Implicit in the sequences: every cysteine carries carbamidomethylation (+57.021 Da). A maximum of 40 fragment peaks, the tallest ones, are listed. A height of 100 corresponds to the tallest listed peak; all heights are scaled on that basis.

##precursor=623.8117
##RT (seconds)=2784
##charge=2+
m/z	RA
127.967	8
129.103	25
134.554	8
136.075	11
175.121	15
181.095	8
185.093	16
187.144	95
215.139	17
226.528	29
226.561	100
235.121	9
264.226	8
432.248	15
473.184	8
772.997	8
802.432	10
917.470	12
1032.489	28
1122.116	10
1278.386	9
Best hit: TLDDELQADVK (prob. 90%)
Theoretical neutral mass: 1245.6089 Da; Mass error: -0.0 ppm; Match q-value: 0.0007; Neutral mass: 1245.609 Da; Residues the ladder does not order: T1-L2, E5-Q7, A8-K11
Peak identities: a2 = 187.144, y9 = 1032.489, y1-H2O = 129.103, b2 = 215.139, y4 = 432.248, y8 = 917.470, y7 = 802.432

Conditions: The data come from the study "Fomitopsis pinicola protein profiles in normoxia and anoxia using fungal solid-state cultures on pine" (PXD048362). Species: Fomitopsis pinicola. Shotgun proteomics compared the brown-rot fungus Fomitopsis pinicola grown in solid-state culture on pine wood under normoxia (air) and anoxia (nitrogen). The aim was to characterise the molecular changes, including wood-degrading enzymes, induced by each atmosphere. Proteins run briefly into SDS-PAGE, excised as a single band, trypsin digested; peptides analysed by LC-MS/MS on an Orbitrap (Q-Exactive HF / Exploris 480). The protease here was trypsin. The instrument used was Orbitrap Exploris 480.